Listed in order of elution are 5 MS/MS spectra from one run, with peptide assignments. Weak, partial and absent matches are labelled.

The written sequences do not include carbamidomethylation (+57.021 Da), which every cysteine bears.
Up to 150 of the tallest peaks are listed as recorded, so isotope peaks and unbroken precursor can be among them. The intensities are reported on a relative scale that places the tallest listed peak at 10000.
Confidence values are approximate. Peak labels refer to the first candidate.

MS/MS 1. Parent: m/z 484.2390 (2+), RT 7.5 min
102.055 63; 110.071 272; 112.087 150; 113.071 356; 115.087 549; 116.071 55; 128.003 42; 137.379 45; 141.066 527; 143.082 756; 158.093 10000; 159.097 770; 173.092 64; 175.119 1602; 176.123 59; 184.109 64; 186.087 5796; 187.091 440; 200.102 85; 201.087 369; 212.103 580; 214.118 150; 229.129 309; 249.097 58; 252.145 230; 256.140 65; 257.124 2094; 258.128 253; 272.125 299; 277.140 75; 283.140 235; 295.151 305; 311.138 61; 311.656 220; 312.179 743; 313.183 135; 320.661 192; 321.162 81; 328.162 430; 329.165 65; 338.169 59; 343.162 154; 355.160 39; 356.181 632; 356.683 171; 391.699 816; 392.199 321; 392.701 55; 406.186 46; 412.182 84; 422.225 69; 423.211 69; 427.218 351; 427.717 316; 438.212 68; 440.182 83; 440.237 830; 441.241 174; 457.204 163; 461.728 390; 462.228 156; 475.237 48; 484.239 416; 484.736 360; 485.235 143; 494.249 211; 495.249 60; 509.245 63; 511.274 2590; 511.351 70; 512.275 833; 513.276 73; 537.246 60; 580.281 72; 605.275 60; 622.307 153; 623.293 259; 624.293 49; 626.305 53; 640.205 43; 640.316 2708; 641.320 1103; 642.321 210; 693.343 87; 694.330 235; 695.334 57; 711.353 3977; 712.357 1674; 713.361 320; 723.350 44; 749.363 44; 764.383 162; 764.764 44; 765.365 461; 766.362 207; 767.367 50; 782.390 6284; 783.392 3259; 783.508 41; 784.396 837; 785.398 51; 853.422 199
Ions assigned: 175.119 -> y(1) +R; 511.274 -> y(4) +QHA; 256.140 -> y(4)++; 640.316 -> y(5) +E; 320.661 -> y(5)++; 711.353 -> y(6) +A; 356.181 -> y(6)++; 257.124 -> b(3) +GAQ; 328.162 -> b(4) +A; 457.204 -> b(5) +E; 158.093 -> y(1)-NH3; 494.249 -> y(4)-NH3; 622.307 -> y(5)-H2O; 623.293 -> y(5)-NH3; 311.656 -> y(5)-H2O++; 693.343 -> y(6)-H2O; 694.330 -> y(6)-NH3; 311.138 -> b(4)-NH3; 440.182 -> b(5)-NH3; 229.129 -> a(3); 475.237 -> precursor-H2O++; 484.239 -> precursor++; 173.092 -> int(AE-CO); 200.102 -> int(AQ); 201.087 -> int(AE); 102.055 -> E immonium; 110.071 -> H immonium; 112.087 -> R-NH3 immonium; 159.097 -> y(1)-NH3 isotope; 176.123 -> y(1) isotope; 258.128 -> b(3) isotope; 321.162 -> y(5)++ isotope; 329.165 -> b(4) isotope; 356.683 -> y(6)++ isotope; 484.736 -> precursor++ isotope; 485.235 -> precursor++ 2nd isotope; 495.249 -> y(4)-NH3 isotope; 512.275 -> y(4) isotope; 513.276 -> y(4) 2nd isotope; 624.293 -> y(5)-NH3 isotope; 641.320 -> y(5) isotope; 642.321 -> y(5) 2nd isotope; 695.334 -> y(6)-NH3 isotope; 712.357 -> y(6) isotope; 713.361 -> y(6) 2nd isotope
Proposed peptide: GAQAEQHAR, 75%; alternatively anything else, 25%

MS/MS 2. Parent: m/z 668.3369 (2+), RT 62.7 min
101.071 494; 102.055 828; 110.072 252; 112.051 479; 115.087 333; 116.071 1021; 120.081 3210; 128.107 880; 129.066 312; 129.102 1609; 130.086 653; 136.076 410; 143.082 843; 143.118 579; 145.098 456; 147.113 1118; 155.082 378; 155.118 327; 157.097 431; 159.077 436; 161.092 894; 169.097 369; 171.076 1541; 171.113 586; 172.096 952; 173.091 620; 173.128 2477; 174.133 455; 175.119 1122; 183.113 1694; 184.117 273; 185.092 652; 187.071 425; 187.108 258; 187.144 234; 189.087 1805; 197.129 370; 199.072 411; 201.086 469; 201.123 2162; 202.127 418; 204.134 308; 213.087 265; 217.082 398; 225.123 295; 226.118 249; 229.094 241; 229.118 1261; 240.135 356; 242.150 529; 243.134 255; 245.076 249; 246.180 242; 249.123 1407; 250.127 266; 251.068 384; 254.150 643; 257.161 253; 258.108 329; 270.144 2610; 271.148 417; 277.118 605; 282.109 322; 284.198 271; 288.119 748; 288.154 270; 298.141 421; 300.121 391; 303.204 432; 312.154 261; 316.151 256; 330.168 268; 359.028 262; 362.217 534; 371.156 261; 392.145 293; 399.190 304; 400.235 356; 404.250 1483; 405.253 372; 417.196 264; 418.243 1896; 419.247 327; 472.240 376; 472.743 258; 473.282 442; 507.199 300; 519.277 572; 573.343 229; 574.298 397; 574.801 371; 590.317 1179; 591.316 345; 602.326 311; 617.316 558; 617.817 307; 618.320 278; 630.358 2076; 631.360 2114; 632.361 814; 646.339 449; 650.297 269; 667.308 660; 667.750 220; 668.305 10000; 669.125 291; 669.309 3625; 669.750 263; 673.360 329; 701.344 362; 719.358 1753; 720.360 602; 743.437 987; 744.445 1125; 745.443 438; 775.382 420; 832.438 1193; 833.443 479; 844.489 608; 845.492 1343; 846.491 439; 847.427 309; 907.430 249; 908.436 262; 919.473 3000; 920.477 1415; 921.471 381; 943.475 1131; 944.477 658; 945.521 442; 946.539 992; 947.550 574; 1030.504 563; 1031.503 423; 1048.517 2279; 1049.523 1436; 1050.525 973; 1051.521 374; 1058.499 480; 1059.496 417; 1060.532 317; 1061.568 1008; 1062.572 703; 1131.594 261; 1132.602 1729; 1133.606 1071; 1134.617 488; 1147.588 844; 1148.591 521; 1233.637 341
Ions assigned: 147.113 -> y(1) +K; 246.180 -> y(2) +V; 303.204 -> y(3) +G; 404.250 -> y(4) +T; 519.277 -> y(5) +D; 590.317 -> y(6) +A; 719.358 -> y(7) +E; 832.438 -> y(8) +L; 919.473 -> y(9) +S; 1048.517 -> y(10) +E; 1147.588 -> y(11) +V; 574.298 -> y(11)++; 189.087 -> b(2) +ST; 288.154 -> b(3) +V; 417.196 -> b(4) +E; 617.316 -> b(6) +SL; 129.102 -> y(1)-H2O; 130.086 -> y(1)-NH3; 701.344 -> y(7)-H2O; 1030.504 -> y(10)-H2O; 171.076 -> b(2)-H2O; 270.144 -> b(3)-H2O; 399.190 -> b(4)-H2O; 161.092 -> a(2); 288.119 -> int(ADT); 298.141 -> int(VES-H2O); 312.154 -> int(TVE-H2O); 316.151 -> int(VES); 330.168 -> int(TVE); 102.055 -> E immonium; 271.148 -> b(3)-H2O isotope; 405.253 -> y(4) isotope; 574.801 -> y(11)++ isotope; 591.316 -> y(6) isotope; 618.320 -> b(6) isotope; 720.360 -> y(7) isotope; 833.443 -> y(8) isotope; 920.477 -> y(9) isotope; 1031.503 -> y(10)-H2O isotope; 1049.523 -> y(10) isotope; 1050.525 -> y(10) 2nd isotope; 1051.521 -> y(10) 3rd isotope; 1148.591 -> y(11) isotope
Proposed peptide: STVESLEADTGVK, 99%

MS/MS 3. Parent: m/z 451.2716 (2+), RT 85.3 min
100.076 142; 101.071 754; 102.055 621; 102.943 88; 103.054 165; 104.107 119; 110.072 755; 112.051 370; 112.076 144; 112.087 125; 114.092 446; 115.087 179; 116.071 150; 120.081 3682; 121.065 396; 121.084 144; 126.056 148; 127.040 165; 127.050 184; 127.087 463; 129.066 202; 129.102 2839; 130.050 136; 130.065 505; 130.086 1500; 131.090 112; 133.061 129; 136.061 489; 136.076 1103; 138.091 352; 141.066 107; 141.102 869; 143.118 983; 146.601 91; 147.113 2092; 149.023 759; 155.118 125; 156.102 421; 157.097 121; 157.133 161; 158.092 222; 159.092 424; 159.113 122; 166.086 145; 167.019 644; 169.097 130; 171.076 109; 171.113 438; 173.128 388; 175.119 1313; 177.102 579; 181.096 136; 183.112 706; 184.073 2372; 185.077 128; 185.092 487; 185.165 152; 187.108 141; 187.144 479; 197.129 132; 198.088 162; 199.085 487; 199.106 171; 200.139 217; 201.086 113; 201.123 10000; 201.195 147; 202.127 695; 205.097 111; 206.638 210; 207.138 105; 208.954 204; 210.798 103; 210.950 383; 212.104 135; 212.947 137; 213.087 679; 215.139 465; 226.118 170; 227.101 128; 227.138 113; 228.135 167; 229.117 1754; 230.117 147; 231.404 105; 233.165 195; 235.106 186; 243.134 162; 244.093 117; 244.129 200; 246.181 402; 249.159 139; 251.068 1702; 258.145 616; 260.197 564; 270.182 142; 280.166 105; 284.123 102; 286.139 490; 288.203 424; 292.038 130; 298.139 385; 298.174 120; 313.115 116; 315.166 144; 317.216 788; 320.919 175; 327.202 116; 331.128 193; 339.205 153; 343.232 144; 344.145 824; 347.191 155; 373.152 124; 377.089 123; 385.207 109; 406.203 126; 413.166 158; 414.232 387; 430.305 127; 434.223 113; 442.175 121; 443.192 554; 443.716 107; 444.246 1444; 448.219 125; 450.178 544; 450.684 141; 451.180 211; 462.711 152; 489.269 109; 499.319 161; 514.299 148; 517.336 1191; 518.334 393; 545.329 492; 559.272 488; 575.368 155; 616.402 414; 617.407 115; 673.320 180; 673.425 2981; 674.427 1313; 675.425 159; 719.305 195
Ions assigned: 147.113 -> y(1) +K; 260.197 -> y(2) +I; 317.216 -> y(3) +G; 430.305 -> y(4) +L; 517.336 -> y(5) +S; 616.402 -> y(6) +V; 673.425 -> y(7) +G; 229.117 -> b(2) +DL; 286.139 -> b(3) +G; 385.207 -> b(4) +V; 129.102 -> y(1)-H2O; 130.086 -> y(1)-NH3; 499.319 -> y(5)-H2O; 201.123 -> a(2); 258.145 -> a(3); 226.118 -> int(GVS-H2O); 244.129 -> int(GVS); 270.182 -> int(LGV); 131.090 -> y(1)-NH3 isotope; 202.127 -> a(2) isotope; 518.334 -> y(5) isotope; 617.407 -> y(6) isotope; 674.427 -> y(7) isotope; 675.425 -> y(7) 2nd isotope
Proposed peptide: DLGVSLGIK, 99%

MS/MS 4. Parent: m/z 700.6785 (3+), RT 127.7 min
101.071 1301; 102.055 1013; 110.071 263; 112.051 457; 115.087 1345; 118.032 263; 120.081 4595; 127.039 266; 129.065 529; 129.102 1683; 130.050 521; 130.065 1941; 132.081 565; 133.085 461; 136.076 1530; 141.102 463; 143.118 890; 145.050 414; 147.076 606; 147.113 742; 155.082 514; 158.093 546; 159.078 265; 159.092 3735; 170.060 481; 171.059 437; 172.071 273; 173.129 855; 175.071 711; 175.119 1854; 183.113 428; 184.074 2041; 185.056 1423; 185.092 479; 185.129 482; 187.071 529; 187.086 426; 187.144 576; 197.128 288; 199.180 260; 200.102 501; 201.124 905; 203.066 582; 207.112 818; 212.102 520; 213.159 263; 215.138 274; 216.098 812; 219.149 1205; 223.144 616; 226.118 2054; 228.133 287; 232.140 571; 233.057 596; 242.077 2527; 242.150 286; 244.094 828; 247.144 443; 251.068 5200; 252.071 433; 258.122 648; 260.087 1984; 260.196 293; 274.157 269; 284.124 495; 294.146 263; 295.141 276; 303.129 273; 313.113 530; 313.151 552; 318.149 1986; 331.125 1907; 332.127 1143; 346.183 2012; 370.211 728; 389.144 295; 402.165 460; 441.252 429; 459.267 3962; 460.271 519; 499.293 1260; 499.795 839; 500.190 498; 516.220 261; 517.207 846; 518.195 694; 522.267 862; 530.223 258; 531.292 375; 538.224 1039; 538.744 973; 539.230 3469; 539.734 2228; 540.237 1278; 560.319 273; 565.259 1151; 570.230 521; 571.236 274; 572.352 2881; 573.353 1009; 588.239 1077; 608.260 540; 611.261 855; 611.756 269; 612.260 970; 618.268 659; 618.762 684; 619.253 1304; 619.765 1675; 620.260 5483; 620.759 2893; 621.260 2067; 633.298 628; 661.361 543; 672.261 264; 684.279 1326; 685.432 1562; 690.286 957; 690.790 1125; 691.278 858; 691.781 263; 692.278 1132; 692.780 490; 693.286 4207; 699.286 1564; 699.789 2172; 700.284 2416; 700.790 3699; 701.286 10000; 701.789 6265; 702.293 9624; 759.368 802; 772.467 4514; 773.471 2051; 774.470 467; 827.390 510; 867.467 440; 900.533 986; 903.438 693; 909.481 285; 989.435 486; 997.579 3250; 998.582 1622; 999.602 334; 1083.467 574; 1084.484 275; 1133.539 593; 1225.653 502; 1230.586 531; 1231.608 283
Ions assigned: 175.119 -> y(1) +R; 232.140 -> y(2) +G; 346.183 -> y(3) +N; 459.267 -> y(4) +I; 572.352 -> y(5) +L; 685.432 -> y(6) +L; 772.467 -> y(7) +S; 900.533 -> y(8) +Q; 997.579 -> y(9) +P; 499.293 -> y(9)++; 203.066 -> b(2) +DS; 260.087 -> b(3) +G; 331.125 -> b(4) +A; 517.207 -> b(5) +W; 588.239 -> b(6) +A; 158.093 -> y(1)-NH3; 185.056 -> b(2)-H2O; 242.077 -> b(3)-H2O; 313.113 -> b(4)-H2O; 570.230 -> b(6)-H2O; 175.071 -> a(2); 303.129 -> a(4); 216.098 -> int(SGA); 295.141 -> int(PQS-H2O); 313.151 -> int(PQS); 516.220 -> int(WTNN); 101.071 -> Q immonium; 159.092 -> W immonium; 460.271 -> y(4) isotope; 499.795 -> y(9)++ isotope; 571.236 -> b(6)-H2O isotope; 573.353 -> y(5) isotope; 773.471 -> y(7) isotope; 774.470 -> y(7) 2nd isotope; 998.582 -> y(9) isotope
Proposed peptide: DSGAWAWTNNPQSLLINGR, 99%

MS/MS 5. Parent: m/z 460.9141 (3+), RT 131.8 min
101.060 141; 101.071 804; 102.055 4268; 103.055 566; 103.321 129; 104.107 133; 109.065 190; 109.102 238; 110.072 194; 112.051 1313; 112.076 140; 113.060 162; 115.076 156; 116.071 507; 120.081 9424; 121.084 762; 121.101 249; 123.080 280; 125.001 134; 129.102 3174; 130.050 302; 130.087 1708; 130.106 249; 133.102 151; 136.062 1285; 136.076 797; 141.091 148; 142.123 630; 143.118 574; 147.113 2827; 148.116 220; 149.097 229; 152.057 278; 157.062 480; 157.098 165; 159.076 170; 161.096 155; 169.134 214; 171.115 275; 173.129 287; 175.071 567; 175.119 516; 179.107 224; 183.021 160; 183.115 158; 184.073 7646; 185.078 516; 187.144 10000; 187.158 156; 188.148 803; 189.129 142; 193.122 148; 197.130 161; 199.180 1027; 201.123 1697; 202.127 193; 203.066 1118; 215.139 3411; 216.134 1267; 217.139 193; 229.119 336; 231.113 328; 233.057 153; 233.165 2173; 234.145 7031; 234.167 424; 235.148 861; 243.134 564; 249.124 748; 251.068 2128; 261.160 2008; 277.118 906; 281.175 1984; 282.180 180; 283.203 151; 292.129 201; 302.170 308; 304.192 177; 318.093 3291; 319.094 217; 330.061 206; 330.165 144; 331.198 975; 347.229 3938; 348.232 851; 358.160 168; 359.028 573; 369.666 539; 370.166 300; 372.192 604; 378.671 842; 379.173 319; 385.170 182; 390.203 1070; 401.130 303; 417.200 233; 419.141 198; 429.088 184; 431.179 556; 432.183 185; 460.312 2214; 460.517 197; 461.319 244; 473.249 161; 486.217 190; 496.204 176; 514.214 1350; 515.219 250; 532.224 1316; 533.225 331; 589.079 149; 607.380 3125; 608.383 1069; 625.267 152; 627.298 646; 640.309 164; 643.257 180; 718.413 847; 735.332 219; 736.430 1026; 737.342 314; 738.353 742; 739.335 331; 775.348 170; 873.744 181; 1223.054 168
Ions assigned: 147.113 -> y(1) +K; 234.145 -> y(2) +S; 347.229 -> y(3) +I; 607.380 -> y(5) +FL; 304.192 -> y(5)++; 736.430 -> y(6) +E; 215.139 -> b(2) +TI; 302.170 -> b(3) +S; 417.200 -> b(4) +D; 532.224 -> b(5) +D; 129.102 -> y(1)-H2O; 130.087 -> y(1)-NH3; 216.134 -> y(2)-H2O; 109.065 -> y(2)-NH3++; 718.413 -> y(6)-H2O; 197.130 -> b(2)-H2O; 514.214 -> b(5)-H2O; 627.298 -> b(6)-H2O; 187.144 -> a(2); 173.129 -> int(IS-CO); 175.071 -> int(SD-CO); 183.115 -> int(IS-H2O); 201.123 -> int(IS); 203.066 -> int(SD); 229.119 -> int(DL); 233.165 -> int(FL-CO); 243.134 -> int(LE); 249.124 -> int(EF-CO); 261.160 -> int(FL); 277.118 -> int(EF); 318.093 -> int(SDD); 358.160 -> int(DLE); 372.192 -> int(LEF-H2O); 390.203 -> int(LEF); 431.179 -> int(ISDD); 102.055 -> E immonium; 120.081 -> F immonium; 121.084 -> F immonium isotope; 130.106 -> y(1)-H2O isotope; 148.116 -> y(1) isotope; 188.148 -> a(2) isotope; 202.127 -> int(IS) isotope; 217.139 -> y(2)-H2O isotope; 234.167 -> int(FL-CO) isotope; 235.148 -> y(2) isotope; 319.094 -> int(SDD) isotope; 348.232 -> y(3) isotope; 432.183 -> int(ISDD) isotope; 515.219 -> b(5)-H2O isotope; 533.225 -> b(5) isotope; 608.383 -> y(5) isotope
Proposed peptide: TISDDLEFLISK, 99%

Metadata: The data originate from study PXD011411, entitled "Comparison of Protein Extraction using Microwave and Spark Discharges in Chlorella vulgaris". This one is from Chlorella vulgaris. The study compares protein extraction from the green alga Chlorella vulgaris by classical microwave treatment and by a self-developed spark discharge (plasma), and looks at protein modifications to judge which method is gentler. Proteins were recovered from the supernatant and the pellet, processed either directly after treatment or after 2 h incubation on ice. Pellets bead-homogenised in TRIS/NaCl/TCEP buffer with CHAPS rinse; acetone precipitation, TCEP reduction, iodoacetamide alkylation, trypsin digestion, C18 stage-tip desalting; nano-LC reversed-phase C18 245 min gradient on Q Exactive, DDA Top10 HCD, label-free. The sample: material: whole cells; treatment: spark discharge; extract: pellet; time: directly processed. The protease used was trypsin. Tandem mass spectra were obtained on Q Exactive by means of HCD fragmentation.